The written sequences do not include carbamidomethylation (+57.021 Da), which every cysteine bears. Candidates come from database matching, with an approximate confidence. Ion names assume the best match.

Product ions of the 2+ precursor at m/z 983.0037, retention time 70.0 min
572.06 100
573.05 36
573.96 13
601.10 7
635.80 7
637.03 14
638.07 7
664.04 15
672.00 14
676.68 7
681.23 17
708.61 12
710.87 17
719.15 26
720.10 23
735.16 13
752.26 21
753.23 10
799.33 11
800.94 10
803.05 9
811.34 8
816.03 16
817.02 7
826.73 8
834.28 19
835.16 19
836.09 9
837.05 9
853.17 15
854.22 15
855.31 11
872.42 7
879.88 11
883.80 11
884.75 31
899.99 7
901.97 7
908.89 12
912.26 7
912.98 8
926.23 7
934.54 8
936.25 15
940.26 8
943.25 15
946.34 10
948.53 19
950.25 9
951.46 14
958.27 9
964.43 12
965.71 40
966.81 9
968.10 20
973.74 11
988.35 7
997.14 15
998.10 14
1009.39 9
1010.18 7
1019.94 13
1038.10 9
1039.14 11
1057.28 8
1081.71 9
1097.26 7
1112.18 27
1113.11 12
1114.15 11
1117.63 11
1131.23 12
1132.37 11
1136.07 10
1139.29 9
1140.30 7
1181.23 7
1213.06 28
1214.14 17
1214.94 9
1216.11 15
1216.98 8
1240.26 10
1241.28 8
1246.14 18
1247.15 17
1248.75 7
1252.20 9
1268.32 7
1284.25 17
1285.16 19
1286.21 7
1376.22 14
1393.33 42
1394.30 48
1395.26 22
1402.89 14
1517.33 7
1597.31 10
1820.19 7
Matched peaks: 572.06 [y5]; 573.05 [y5 13C]; 664.04 [b7-NH3]; 681.23 [b7]; 719.15 [y6]; 735.16 [b8-NH3]; 752.26 [b8]; 753.23 [b8 13C]; 816.03 [y7-H2O]; 834.28 [y7]; 835.16 [b9-H2O]; 836.09 [b9-H2O 13C]; 853.17 [b9]; 940.26 [a10]; 950.25 [b10-H2O]; 968.10 [b10]; 973.74 [p-H2O++]; 997.14 [y8]; 1112.18 [y9]; 1113.11 [y9 13C]; 1131.23 [b11]; 1213.06 [y10]; 1214.14 [y10 13C]; 1284.25 [y11]; 1393.33 [b13]
Top hit: NVLAIAVATDYDFPQAEK 0.90
Mods: none
Chemical formula: C89H137N21O29
Monoisotopic mass: 1963.9891 Da
Precursor mass error: +1.9 ppm
Order not fixed by the main ion series: N1-V7, P14-K18

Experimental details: Proteolytic enzyme: trypsin. Fragmentation was done with CID. Low-resolution MS/MS; allow 0.5 m/z on fragment masses.